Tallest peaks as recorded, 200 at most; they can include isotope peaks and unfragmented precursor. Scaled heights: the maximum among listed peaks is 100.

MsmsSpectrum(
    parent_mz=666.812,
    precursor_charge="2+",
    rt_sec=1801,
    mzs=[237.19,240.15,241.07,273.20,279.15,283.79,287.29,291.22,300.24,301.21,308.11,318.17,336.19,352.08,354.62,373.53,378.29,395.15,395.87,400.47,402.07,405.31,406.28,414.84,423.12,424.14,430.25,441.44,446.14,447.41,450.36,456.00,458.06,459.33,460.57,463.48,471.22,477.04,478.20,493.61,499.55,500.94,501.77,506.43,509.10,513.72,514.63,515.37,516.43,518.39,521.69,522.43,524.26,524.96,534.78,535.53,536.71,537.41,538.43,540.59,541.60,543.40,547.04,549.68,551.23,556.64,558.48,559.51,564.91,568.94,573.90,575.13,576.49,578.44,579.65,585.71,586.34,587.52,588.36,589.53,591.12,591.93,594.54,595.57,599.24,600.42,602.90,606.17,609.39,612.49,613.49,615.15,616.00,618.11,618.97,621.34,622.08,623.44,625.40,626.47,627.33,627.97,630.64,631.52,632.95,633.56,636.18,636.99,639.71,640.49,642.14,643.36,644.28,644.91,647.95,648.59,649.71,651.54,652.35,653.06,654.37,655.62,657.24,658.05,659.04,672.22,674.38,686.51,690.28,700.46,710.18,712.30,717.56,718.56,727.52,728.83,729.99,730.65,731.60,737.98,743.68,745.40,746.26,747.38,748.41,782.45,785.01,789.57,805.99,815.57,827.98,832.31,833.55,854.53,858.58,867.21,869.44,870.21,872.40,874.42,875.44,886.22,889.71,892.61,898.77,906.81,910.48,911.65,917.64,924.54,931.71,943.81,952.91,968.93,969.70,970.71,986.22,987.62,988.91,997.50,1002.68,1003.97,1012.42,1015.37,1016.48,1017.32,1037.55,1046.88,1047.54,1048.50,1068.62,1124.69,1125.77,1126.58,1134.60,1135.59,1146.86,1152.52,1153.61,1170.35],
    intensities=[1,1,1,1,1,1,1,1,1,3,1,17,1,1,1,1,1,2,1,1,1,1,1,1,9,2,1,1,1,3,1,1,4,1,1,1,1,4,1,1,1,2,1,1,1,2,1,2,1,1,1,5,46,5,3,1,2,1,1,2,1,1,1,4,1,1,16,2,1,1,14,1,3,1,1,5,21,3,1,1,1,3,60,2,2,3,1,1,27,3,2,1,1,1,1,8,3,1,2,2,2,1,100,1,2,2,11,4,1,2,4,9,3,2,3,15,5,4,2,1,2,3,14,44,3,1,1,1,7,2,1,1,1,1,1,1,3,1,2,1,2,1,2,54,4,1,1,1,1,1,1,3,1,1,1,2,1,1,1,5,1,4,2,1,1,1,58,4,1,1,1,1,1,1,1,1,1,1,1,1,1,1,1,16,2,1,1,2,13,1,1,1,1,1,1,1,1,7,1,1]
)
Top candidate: DAVHYGGWEHR[+6.0201]
Reliability: 99%
Formula: C53[13C]6H79N19O17 | Calculated mass: 1331.6103 Da | Explained intensity: 45% | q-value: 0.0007 | Species: Mus musculus | Measured neutral mass: 1331.609 Da | Order not fixed by the main ion series: G7-W8
Peak labels:
| m/z | ion |
|---|---|
| 318.17 | y2 +HR[+6.0201] |
| 447.41 | y3 +E |
| 690.28 | y5 +GW |
| 747.38 | y6 +G |
| 910.48 | y7 +Y |
| 1047.54 | y8 +H |
| 524.26 | y8^2 |
| 573.90 | y9^2 +V |
| 609.39 | y10^2 +A |
| 423.12 | b4 |
| 586.34 | b5 +Y |
| 643.36 | b6 +G |
| 886.22 | b8 +GW |
| 1015.37 | b9 +E |
| 1152.52 | b10 +H |
| 301.21 | y2-NH3 |
| 395.15 | a4 |
| 658.05 | precursor-H2O^2 |
| 424.14 | b4 13C |
| 587.52 | b5 13C |
| 644.28 | b6 13C |
| 748.41 | y6 13C |
| 911.65 | y7 13C |
| 1016.48 | b9 13C |
| 1048.50 | y8 13C |
| 1153.61 | b10 13C |

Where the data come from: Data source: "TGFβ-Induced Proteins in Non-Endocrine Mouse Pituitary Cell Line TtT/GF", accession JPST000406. The origin of the sample is Mus musculus. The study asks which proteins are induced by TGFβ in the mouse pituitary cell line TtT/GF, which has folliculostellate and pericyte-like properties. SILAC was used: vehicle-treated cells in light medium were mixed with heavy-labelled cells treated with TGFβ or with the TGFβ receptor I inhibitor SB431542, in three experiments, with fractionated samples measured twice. Proteolysis: trypsin. Measurements were performed with LTQ Orbitrap as the instrument. Fragments were measured at unit resolution, so match them within 0.5 m/z.